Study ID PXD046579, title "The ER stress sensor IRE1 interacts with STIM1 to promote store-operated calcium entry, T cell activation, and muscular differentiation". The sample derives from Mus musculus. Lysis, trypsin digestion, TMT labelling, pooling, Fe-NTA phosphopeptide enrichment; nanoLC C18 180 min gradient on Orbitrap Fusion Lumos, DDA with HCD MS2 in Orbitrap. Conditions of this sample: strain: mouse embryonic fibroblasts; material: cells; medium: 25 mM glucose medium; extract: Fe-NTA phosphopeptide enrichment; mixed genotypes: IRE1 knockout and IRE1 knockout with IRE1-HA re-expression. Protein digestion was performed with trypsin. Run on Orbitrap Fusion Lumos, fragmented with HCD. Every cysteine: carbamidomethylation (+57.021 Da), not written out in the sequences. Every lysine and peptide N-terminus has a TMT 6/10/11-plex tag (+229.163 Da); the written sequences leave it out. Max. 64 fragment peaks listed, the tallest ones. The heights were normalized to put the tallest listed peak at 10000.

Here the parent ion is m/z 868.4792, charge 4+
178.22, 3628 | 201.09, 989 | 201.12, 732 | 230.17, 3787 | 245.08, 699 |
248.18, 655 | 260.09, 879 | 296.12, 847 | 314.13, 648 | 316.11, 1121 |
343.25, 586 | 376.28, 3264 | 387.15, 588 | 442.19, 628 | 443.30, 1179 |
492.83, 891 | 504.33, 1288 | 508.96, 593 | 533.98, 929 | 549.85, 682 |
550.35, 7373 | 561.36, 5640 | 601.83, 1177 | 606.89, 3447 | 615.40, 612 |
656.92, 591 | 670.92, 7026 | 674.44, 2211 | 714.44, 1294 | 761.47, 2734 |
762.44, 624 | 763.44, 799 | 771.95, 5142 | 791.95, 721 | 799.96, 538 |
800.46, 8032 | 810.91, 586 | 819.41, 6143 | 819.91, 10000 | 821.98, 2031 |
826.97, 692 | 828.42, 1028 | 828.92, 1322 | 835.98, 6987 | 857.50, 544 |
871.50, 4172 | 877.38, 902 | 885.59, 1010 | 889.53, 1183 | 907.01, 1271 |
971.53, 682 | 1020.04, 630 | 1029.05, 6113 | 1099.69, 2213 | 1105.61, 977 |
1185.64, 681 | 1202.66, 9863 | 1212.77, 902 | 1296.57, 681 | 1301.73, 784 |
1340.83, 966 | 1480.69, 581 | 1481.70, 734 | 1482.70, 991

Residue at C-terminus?
K, that is, lysine.

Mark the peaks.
{"y1": 376.28, "y2": 504.33, "y3": 561.36, "y4": 674.44, "y5": 761.47, "y6": 889.53, "y8": 1105.61, "y9": 1202.66, "y9++": 601.83, "y10": 1301.73, "b4": 885.59, "b4++": 443.30, "b5++": 492.83, "b6": 1099.69, "b6++": 550.35, "b7": 1212.77, "b7++": 606.89, "b8": 1340.83, "b8++": 670.92, "b9++": 714.44, "b10++": 771.95, "b11++": 800.46, "b12++": 835.98, "b13++": 871.50, "b14++": 907.01, "b15++": 971.53, "b16++": 1029.05, "y9-NH3": 1185.64, "b10-NH3++": 763.44, "b11-NH3++": 791.95, "b12-H2O++": 826.97, "b16-H2O++": 1020.04, "int. AE": 201.09, "int. SL": 201.12, "int. ED": 245.08, "int. SDG": 260.09, "int. PSE-H2O": 296.12, "int. PSE": 314.13, "int. AED": 316.11, "int. AAED": 387.15, "int. PSEQ": 442.19, "tag ion": 230.17}

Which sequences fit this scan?
KGLQVDLQSDGAAAEDIVPSEQSLGQK (99%)

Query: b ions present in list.
b4, b5, b6, b7, b8, b9, b10, b11, b12, b13, b14, b15 and b16.

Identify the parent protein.
DNA replication licensing factor MCM4 (Mcm4, P49717), residues 122 to 148.

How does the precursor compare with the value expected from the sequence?
With a calculated m/z of 868.4791, the error comes to +0.1 ppm.